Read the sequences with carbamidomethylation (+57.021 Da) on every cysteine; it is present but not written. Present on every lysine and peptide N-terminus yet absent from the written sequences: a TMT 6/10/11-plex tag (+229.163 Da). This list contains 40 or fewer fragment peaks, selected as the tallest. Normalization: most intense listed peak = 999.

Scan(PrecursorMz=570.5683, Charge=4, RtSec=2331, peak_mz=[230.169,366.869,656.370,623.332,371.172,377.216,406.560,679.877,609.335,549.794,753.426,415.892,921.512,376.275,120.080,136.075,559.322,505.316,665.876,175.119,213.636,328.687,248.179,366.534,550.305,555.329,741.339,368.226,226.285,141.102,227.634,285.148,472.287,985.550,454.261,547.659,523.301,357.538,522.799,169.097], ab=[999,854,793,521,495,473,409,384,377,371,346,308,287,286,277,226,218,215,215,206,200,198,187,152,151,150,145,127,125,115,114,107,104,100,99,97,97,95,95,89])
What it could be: {"SHDGDKFIPAPPSSPLR": "99%"}
Mods: only the fixed ones
Precursor mass error: -1.5 ppm
Explained intensity: 74%
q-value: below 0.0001
Source protein: CCR4-NOT transcription complex subunit 10 (CNOT10, Q9H9A5)
Precursor neutral mass: 2278.244 Da
Stretches of unproven order: S1-H2, G4-D5, P9-A10, S14-L16
Annotation:
- F immonium, 120.080
- internal PA-CO, 141.102
- internal PA, 169.097
- y1, 175.119
- b2++, 227.634
- whole tag, 230.169
- b3++, 285.148
- y6++, 328.687
- b6+++, 366.869
- y3-NH3, 368.226
- b5++, 371.172
- y7++, 377.216
- b7+++, 415.892
- b2, 454.261
- y4, 472.287
- b6++, 549.794
- y5, 559.322
- y15+++, 609.335
- b7++, 623.332
- y6, 656.370
- b8++, 679.877
- b5, 741.339
- y7, 753.426
- y9, 921.512

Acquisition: Taxon: Homo sapiens. Experimental condition: strain: SaOS-2; material: osteosarcoma cells; tmt mix: MST4 overexpression and empty vector control, three replicates each. Cleavage enzyme: trypsin. Tandem mass spectra were obtained on Orbitrap Fusion by means of HCD fragmentation.